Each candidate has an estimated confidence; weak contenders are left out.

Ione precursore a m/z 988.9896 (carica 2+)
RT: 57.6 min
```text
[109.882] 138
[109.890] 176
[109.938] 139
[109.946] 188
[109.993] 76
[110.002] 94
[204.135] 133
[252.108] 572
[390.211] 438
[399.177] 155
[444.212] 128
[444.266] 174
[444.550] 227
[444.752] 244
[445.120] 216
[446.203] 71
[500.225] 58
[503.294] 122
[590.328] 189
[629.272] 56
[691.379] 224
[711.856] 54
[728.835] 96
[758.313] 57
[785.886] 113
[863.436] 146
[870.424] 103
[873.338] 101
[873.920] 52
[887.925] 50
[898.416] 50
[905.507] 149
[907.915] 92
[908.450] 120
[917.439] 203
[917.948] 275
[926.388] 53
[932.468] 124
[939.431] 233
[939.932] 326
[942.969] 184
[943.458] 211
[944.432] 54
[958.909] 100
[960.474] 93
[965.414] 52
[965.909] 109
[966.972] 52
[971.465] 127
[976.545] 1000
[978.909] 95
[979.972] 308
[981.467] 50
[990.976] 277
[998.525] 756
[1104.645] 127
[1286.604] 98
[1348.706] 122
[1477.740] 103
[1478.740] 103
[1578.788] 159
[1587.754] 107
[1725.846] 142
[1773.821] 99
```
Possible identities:
1) GH(+57.02)FTEEDKATITSLWGK 0.55
2) (+57.02)-GHFTEEDKATITSLWGK 0.15
Labelled peaks (top candidate): 204.135 y2; 252.108 b2; 390.211 y3; 399.177 b3; 444.752 y8-NH3²⁺; 500.225 b4; 503.294 y4; 590.328 y5; 629.272 b5; 691.379 y6; 728.835 b13-H2O²⁺; 758.313 b6; 785.886 b14-NH3²⁺; 863.436 y15²⁺; 873.338 b7; 905.507 y8; 960.474 y16²⁺; 976.545 y9; 979.972 p-H2O²⁺; 1104.645 y10; 1286.604 b11; 1348.706 y12; 1477.740 y13; 1478.740 y13 isotope; 1578.788 y14; 1587.754 b14; 1725.846 y15; 1773.821 b15

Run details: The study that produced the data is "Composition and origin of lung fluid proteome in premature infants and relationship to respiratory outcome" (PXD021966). Biological source: Homo sapiens. Global proteomics of tracheal aspirate and plasma from intubated extremely premature infants with lung injury, to find the composition and origin of lung fluid proteins and candidate biomarkers of later respiratory outcome. This deposit contains tracheal aspirate and plasma runs from different infants. Tracheal aspirate supernatants and plasma reduced with DTT, alkylated with iodoacetamide, trypsin digested; label-free nanoUPLC (NanoAcquity) MS/MS on Q Exactive Plus; Protein Prospector quantitation. Sample details: material: tracheal aspirate; clinical group: intubated premature infant with lung injury. The enzyme used for digestion was trypsin. Fragmentation was carried out by HCD.